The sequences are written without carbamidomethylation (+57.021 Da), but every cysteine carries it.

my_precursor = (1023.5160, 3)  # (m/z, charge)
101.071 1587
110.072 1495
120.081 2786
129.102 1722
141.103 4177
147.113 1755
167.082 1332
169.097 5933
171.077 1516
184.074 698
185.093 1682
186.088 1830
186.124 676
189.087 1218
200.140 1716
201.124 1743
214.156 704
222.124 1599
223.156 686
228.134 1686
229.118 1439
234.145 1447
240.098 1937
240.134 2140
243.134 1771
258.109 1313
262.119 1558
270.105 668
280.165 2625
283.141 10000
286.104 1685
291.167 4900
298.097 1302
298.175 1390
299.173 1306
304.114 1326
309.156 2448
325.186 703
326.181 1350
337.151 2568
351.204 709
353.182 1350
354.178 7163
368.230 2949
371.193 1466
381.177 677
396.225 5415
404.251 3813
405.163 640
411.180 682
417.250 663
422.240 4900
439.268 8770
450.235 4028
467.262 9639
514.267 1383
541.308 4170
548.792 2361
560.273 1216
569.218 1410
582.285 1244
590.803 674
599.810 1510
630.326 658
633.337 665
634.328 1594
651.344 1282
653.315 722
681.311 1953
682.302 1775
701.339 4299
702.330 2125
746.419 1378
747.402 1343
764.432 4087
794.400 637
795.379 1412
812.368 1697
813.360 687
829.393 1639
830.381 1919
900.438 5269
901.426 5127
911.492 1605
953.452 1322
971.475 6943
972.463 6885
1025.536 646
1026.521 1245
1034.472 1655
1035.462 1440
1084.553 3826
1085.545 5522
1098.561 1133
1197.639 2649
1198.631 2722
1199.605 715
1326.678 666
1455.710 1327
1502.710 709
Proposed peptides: {"APANLPSIFNATSTDIEQ(deam)LLAAQCHIGSK": "tentative, 45%", "APANLPSIFNATSTDIEQLLAAQ(deam)CHIGSK": "tentative, 40%"}
Localization is not certain.
Organism: Neurospora crassa
Precursor neutral mass: 3067.526 Da
Fragment matches (first sequence): 147.113 y1+ | 234.145 y2+ | 291.167 y3+ | 404.251 y4+ | 541.308 y5+ | 701.339 y6+ | 829.393 y7+ | 900.438 y8+ | 971.475 y9+ | 1084.553 y10+ | 1326.678 y12+ | 1455.710 y13+ | 169.097 b2+ | 240.134 b3+ | 354.178 b4+ | 467.262 b5+ | 651.344 b7+ | 764.432 b8+ | 911.492 b9+ | 1025.536 b10+ | 1197.639 b12+ | 129.102 y1-H2O+ | 812.368 y7-NH3+ | 953.452 y9-H2O+ | 590.803 y11-NH3++ | 222.124 b3-H2O+ | 337.151 b4-NH3+ | 450.235 b5-NH3+ | 633.337 b7-H2O+ | 634.328 b7-NH3+ | 746.419 b8-H2O+ | 747.402 b8-NH3+ | 141.103 a2+ | 326.181 a4+ | 439.268 a5+ | 167.082 PS-H2O internal | 171.077 TS-H2O internal | 185.093 PS internal | 186.088 AN internal | 189.087 TS internal | 200.140 NL-CO internal | 201.124 SI internal | 228.134 NL internal | 229.118 DI internal | 243.134 IE internal | 262.119 FN internal | 280.165 LPS-H2O internal | 283.141 PAN internal | 286.104 STD-H2O internal | 298.097 CH internal | 298.175 LPS internal | 299.173 ANL internal | 304.114 STD internal | 325.186 NLP internal | 396.225 PANL internal | 405.163 TSTD internal | 411.180 CHI internal | 630.326 PSIFNA internal | 101.071 imm. Q | 110.072 imm. H | 120.081 imm. F

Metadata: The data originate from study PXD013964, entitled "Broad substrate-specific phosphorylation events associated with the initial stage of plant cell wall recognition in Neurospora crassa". The sample analysed here came from Neurospora crassa. Recorded for this sample: strain: FGSC 2489; genotype: wild type; medium: Vogel's salts, pre-grown on 2% sucrose; treatment: D-galacturonic acid + L-rhamnose; dose: 1 mM each; time: 2 minute. Proteins were cut into peptides with trypsin. MS instrument: Q Exactive.